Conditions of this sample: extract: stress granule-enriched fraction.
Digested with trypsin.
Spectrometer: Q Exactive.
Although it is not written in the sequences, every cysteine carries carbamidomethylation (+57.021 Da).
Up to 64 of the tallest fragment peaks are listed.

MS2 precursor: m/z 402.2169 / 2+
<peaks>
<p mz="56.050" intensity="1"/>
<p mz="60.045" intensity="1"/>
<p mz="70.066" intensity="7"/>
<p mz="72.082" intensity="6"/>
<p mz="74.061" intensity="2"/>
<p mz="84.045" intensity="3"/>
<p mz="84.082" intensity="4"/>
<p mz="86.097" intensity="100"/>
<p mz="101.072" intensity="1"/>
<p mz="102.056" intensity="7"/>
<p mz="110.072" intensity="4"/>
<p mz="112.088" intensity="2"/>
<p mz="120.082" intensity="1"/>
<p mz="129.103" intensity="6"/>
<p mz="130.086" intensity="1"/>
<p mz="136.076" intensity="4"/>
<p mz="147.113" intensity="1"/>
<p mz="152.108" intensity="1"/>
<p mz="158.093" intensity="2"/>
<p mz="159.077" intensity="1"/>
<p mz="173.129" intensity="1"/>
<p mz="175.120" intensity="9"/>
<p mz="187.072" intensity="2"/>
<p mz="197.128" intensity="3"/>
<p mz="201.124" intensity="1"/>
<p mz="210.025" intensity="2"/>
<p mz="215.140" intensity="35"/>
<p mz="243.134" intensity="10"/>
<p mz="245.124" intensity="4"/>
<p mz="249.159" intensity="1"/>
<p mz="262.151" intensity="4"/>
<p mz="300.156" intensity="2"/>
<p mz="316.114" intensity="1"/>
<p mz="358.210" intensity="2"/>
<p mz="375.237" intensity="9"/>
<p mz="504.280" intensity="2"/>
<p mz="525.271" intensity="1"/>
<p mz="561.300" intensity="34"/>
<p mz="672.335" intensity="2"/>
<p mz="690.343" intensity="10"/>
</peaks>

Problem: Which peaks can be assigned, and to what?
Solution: 175.12 y1 | 262.15 y2 | 375.24 y3 | 504.28 y4 | 561.30 y5 | 690.34 y6 | 243.13 b2 | 300.16 b3 | 158.09 y1-17 | 245.12 y2-17 | 358.21 y3-17 | 672.34 y6-18 | 215.14 a2 | 159.08 internal-EG-28 | 173.13 internal-LS-28 | 187.07 internal-EG | 201.12 internal-LS | 316.11 internal-EGE | 60.05 Imm-S | 84.05 Imm-E-18 | 86.10 Imm-L/I | 102.06 Imm-E | 112.09 Imm-R-17

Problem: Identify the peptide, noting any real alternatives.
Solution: LEGELSR
Estimated probability: 99%

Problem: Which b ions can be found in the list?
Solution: b2 and b3.

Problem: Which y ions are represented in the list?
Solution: y1, y2, y3, y4, y5 and y6.